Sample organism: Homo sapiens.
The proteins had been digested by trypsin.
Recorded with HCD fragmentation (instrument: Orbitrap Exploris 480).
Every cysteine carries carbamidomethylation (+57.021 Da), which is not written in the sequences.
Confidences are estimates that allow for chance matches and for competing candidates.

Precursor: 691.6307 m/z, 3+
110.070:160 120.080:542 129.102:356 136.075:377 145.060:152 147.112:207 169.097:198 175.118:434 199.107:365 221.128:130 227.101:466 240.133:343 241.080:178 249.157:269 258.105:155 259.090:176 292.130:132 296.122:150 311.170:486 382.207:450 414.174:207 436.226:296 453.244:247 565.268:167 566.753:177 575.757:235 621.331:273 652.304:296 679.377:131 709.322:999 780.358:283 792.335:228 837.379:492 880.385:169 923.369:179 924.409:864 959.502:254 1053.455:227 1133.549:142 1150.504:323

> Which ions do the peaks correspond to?
- y1 +R, 175.118
- y3 +FN, 436.226
- y4 +E, 565.268
- y5 +S, 652.304
- y6 +G, 709.322
- y7 +A, 780.358
- y8 +G, 837.379
- y9 +S, 924.409
- y10 +E, 1053.455
- y11 +P, 1150.504
- y11++, 575.757
- b6, 792.335
- b7 +M, 923.369
- y11-H2O++, 566.753
- a2, 249.157
- int. SG, 145.060
- int. PE-CO, 199.107
- int. PE, 227.101
- int. EE-H2O, 241.080
- int. QE, 258.105
- int. EE, 259.090
- int. YQ, 292.130
- F immonium, 120.080
- Y immonium, 136.075

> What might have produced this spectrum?
IYQEEEMPESGAGSEFNR [99%]

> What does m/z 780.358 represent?
Peak m/z 780.358 -> y7: the last 7 residues (AGSEFNR), charge 1+.

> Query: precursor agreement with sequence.
We calculate m/z 691.6337, so the error is -4.4 ppm.

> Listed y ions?
y1, y3, y4, y5, y6, y7, y8, y9, y10 and y11.